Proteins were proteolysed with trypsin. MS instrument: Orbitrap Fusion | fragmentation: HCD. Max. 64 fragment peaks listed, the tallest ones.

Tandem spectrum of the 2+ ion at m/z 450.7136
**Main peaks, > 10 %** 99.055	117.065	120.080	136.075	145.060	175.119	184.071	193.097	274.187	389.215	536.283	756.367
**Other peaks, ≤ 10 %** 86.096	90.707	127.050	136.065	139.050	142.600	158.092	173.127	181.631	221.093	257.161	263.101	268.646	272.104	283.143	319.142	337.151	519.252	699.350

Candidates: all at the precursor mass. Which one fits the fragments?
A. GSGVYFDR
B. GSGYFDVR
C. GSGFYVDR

Answer: B

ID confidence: confident
Peak labels: {"a2": 117.065, "immonium F": 120.080, "b2-H2O": 127.050, "immonium Y": 136.075, "b2": 145.060, "y1-NH3": 158.092, "y1": 175.119, "b3-H2O": 184.071, "int. GY-CO": 193.097, "int. GY": 221.093, "y2-NH3": 257.161, "int. FD": 263.101, "y4++": 268.646, "y2": 274.187, "y3": 389.215, "y4-NH3": 519.252, "y4": 536.283, "y5": 699.350, "y6": 756.367}